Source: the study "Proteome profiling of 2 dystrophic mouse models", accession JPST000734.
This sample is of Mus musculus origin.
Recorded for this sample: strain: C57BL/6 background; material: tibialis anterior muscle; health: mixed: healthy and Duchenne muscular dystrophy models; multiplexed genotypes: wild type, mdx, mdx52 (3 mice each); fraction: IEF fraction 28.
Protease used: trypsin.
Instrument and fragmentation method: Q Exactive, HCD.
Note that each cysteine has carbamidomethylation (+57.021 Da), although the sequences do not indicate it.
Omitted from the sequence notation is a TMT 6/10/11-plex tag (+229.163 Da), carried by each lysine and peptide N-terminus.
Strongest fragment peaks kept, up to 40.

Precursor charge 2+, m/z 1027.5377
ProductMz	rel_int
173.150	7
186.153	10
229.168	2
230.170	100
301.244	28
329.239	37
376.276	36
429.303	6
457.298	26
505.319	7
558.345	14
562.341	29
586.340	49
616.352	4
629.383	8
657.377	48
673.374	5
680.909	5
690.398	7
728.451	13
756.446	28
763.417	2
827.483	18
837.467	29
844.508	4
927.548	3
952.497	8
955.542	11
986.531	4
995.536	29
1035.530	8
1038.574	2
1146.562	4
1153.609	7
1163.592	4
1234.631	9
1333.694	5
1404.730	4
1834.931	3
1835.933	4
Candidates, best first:
#1 VQEAVAQM[Oxidation]DFQGEK (confidence 0.99)
Modifications: oxidation on M8
Monoisotopic mass: 2053.0556 Da
Precursor error: +2.6 ppm
Matched intensity: 92%
Organism: Mus musculus
Measured neutral mass: 2053.061 Da
Peak assignments:
230.170 → tag ion
301.244 → a1
329.239 → b1
376.276 → y1
429.303 → a2
457.298 → b2
505.319 → y2
558.345 → a3
562.341 → y3
586.340 → b3
629.383 → a4
657.377 → b4
673.374 → y4-NH3
690.398 → y4
728.451 → a5
756.446 → b5
827.483 → b6
837.467 → y5
927.548 → a7
952.497 → y6
955.542 → b7
995.536 → parent-CH4SO²⁺
1035.530 → y7-CH4SO
1038.574 → b8-CH4SO
1153.609 → b9-CH4SO
1163.592 → y8-CH4SO
1234.631 → y9-CH4SO
1333.694 → y10-CH4SO
1404.730 → y11-CH4SO